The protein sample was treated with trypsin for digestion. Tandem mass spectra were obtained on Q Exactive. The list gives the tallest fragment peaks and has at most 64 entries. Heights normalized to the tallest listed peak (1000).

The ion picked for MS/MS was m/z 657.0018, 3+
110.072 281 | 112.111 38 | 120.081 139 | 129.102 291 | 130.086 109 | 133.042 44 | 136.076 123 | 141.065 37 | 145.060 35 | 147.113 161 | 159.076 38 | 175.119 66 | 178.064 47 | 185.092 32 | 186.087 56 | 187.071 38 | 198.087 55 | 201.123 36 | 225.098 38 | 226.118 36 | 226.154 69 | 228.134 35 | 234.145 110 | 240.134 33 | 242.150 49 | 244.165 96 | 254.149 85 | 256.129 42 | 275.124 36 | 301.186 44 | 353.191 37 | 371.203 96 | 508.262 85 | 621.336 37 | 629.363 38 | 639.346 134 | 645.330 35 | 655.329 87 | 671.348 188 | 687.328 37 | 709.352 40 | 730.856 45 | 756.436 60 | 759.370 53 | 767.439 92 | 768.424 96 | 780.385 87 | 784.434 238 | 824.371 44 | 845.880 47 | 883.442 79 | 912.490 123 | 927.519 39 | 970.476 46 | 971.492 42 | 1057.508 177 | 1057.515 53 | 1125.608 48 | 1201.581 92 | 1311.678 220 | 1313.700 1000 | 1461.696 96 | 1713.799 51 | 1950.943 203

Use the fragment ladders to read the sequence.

Precursor m/z 657.0018 at 3+ works out to 1967.984 Da neutral mass.

Stepping through the y ions from the C-terminus, beginning from water plus a proton (19.018):
y1 147.113: +128.095 = K
y2 234.145: +87.032 = S
y3 371.203: +137.058 = H
y4 508.262: +137.059 = H
y5 655.329: +147.067 = F
y6 768.424: +113.095 = L/I
y7 883.442: +115.018 = D
y8 970.476: +87.034 = S
y9 1057.508: +87.032 = S
The whole peptide (MH+) lies 911.48 above the last y ion, matching a gap, left open

b series | from N-terminus | start H+ (1.007):
b2 145.060: +144.053 = a gap that may be G + S (this step gives no order)
b ion 671.348: +526.288 = a gap, left open
b ion 784.434: +113.086 = L/I
b ion 912.490: +128.056 = Q
b ion 1201.581: +289.091 = a gap that may be C(+57.02) + E (this step gives no order)

From these steps alone: <gap 144.053><gap 526.288>LQSSDLFHHSK. L is written for L/I.

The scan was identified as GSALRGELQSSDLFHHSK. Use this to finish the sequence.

- GS: calculated 144.053, observed 144.053
- ALRGE: calculated 526.286, observed 526.288
Peptide mass: 1967.981 Da (calculated).

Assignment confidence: very strong, 99%
Fragment assignments: 110.072 immonium H, 120.081 immonium F, 129.102 y1-H2O, 130.086 y1-NH3, 145.060 b2, 147.113 y1, 198.087 b3-H2O, 234.145 y2, 353.191 y3-H2O, 371.203 y3, 508.262 y4, 655.329 y5, 671.348 b7, 756.436 a8, 768.424 y6, 784.434 b8, 883.442 y7, 912.490 b9, 970.476 y8, 1057.508 y9, 1201.581 b12